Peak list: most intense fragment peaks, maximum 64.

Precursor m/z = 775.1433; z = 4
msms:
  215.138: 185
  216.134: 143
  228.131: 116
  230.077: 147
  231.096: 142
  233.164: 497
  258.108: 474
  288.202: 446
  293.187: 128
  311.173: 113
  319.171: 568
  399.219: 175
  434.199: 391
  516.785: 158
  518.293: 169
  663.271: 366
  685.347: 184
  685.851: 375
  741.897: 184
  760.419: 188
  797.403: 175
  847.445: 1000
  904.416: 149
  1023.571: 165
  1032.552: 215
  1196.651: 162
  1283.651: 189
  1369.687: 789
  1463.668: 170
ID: SKELTTEIDNNIEQISSYK[+57.0215]SEITELR, probability 40%
Precursor neutral mass: 3096.544 Da
Ions assigned: 288.202 [y_2], 518.293 [y_4], 760.419 [y_6], 847.445 [y_7], 1032.552 [y_8], 516.785 [y_8^2], 399.219 [y_9^3], 1369.687 [y_11], 685.347 [y_11^2], 741.897 [y_12^2], 216.134 [b_2], 797.403 [y_13-NH3^2], 215.138 [int LT], 230.077 [int DN], 231.096 [int TE], 258.108 [int EQ]

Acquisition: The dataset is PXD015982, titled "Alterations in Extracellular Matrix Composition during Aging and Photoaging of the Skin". The sample analysed here came from Homo sapiens. Conditions of this sample: material: skin, forearm (sun-exposed). Proteolysis: trypsin. The mass spectrometer used for acquisition was LTQ Orbitrap Velos.